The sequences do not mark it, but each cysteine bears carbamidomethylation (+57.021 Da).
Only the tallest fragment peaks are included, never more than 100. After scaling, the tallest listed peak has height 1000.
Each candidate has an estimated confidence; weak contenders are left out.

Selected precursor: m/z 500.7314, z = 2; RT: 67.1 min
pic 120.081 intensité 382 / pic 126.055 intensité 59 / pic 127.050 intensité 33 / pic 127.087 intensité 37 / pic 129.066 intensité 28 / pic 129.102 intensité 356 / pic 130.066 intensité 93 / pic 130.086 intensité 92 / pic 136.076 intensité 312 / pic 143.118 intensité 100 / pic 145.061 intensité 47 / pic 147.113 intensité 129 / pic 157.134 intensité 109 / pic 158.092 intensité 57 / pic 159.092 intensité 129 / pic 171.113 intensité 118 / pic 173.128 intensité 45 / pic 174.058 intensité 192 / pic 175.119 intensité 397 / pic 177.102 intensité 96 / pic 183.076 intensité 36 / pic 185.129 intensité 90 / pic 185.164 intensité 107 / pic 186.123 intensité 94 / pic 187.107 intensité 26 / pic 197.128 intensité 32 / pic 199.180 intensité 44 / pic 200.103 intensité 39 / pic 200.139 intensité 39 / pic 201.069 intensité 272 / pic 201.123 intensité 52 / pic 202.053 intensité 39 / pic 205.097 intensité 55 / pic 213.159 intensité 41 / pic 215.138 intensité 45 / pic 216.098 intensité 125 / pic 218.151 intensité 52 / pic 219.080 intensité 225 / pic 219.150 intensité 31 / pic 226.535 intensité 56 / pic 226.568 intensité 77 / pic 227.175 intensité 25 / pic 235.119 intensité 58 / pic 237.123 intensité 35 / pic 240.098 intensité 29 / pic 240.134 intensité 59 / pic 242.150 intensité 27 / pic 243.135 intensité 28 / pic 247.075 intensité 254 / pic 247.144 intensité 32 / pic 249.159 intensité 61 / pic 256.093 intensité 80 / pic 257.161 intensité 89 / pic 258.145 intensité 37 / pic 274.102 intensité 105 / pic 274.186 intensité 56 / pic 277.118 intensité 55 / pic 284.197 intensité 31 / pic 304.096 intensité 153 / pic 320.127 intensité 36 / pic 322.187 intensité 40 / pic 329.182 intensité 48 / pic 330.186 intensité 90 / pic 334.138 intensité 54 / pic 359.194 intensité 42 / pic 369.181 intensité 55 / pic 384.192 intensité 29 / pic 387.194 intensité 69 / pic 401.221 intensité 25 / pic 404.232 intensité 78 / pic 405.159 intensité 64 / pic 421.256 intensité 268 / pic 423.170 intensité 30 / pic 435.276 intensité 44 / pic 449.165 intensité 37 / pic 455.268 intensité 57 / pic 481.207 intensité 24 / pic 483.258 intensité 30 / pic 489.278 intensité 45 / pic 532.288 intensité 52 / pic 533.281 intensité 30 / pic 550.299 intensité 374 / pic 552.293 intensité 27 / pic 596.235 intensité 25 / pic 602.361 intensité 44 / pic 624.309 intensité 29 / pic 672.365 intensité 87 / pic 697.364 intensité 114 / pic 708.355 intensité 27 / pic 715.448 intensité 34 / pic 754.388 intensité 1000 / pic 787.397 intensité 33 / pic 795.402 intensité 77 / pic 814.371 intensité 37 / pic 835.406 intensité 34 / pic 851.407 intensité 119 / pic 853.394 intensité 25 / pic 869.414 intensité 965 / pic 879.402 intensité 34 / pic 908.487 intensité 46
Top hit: MDGFEFVR
Estimated probability: 0.99
PTMs: none
Elemental formula: C45H65N11O13S
Theoretical neutral mass: 999.4484 Da
Matched intensity: 50%
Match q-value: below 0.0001
Protein: Response regulator with CheY-like receiver domain and winged-helix DNA-binding domain (Ferpe_0080, H9U9P9)
Protein's organism: Fervidobacterium pennivorans
Precursor neutral mass: 999.448 Da
Peptide ends: one end was not made by the enzyme
Residues the ladder does not order: none
Fragment annotation: 754.388 is y(6), 869.414 is y(7), 175.119 is y(1), 120.081 is imm F, 550.299 is y(4), 421.256 is y(3), 247.075 is b(2), 219.080 is a(2), 304.096 is b(3), 851.407 is y(7)-H2O, 697.364 is y(5), 177.102 is internal GF-CO, 257.161 is y(2)-NH3, 404.232 is y(3)-NH3, 158.092 is y(1)-NH3, 274.186 is y(2), 369.181 is y(6)-NH3²⁺, 277.118 is internal FE, 205.097 is internal GF, 334.138 is internal GFE, 532.288 is y(4)-H2O, 449.165 is internal DGFE, 247.144 is internal FV, 219.150 is internal FV-CO, 481.207 is internal GFEF

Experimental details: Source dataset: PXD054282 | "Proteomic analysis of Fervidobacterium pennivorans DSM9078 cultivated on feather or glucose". In terms of species, the sample is from Fervidobacterium pennivorans DSM 9078. The protein sample was treated with trypsin for digestion. Instrument = Orbitrap Exploris 480.